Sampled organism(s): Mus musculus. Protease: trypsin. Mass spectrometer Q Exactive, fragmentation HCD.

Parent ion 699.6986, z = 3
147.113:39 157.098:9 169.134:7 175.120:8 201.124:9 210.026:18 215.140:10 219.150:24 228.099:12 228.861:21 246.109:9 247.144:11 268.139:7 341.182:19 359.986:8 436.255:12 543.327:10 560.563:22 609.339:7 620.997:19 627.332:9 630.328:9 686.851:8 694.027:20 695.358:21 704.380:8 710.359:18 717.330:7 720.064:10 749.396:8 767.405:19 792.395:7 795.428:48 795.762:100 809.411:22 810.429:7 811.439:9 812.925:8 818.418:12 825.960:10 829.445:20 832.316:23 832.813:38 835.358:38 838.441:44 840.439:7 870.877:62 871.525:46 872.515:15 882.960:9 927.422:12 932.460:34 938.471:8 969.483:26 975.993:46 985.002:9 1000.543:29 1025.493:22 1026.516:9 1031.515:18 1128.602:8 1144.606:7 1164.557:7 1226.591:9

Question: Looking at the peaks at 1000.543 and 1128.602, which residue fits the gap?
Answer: Here the gap is 128.059, a match for glutamine (Q) with its residue mass of 128.059.

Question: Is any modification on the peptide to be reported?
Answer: Yes, cyclisation to pyroglutamate on the N-terminus.

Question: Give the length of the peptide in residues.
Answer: Residue count: 19.

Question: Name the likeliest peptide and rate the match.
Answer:
* (-17.03)-QRLVEASAMQEPVRSVGEK - 99%

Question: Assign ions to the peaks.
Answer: 975.993: b18 2+, 838.441: b8, 147.113: y1, 1000.543: y9, 969.483: b9, 809.411: y15 2+, 694.027: precursor-NH3 3+, 767.405: b7, 436.255: y8 2+, 985.002: y18-NH3 2+, 630.328: y11 2+, 1226.591: b11, 882.960: b16 2+, 1128.602: y10, 749.396: b7-H2O, 609.339: b5, 268.139: b2